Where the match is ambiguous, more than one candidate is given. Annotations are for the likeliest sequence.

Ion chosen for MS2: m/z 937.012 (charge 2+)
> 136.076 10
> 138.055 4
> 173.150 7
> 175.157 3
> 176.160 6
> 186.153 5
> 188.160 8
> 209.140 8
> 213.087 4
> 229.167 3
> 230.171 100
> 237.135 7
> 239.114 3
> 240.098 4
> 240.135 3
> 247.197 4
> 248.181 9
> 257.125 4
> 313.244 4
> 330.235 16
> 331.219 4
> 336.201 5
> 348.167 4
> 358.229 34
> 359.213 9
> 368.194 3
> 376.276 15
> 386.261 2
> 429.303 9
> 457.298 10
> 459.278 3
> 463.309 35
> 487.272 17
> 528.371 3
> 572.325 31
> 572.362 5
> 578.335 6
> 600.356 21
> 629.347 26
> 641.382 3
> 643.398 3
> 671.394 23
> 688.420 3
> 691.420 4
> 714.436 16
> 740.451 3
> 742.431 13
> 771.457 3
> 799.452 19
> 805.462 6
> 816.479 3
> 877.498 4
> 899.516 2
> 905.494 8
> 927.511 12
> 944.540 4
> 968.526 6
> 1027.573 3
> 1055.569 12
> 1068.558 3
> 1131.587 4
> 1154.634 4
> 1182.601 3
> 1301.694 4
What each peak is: 376.276 [y1], 463.309 [y2], 578.335 [y3], 691.420 [y4], 805.462 [y5], 968.526 [y6], 1131.587 [y7], 1301.694 [y9], 358.229 [b1], 457.298 [b2], 572.325 [b3], 629.347 [b4], 742.431 [b5], 905.494 [b6], 1068.558 [b7], 1182.601 [b8], 330.235 [a1], 429.303 [a2], 714.436 [a5], 877.498 [a6], 136.076 [imm Y], 230.171 [intact tag]
Call: [+229.1629]-QVDGIYYNLDSK[+229.1629] (prob. 99%)
Mods: a TMT 6/10/11-plex tag on the N-terminus and a TMT 6/10/11-plex tag on K12
Formula: C79[13C]8H135N17[15N]2O26
Bond coverage: 11 of 11
Organism: Mus musculus
Neutral mass: 1872.009 Da
Residues whose order the peaks leave open: none

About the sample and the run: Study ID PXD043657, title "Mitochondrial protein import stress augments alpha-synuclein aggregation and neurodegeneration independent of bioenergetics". This sample is of Mus musculus origin. Recorded for this sample: material: spinal cord, Triton X-100 insoluble fraction; extract: 0.5% Triton X-100 insoluble fraction. Cleaved with trypsin. Data acquired on Orbitrap Fusion Lumos.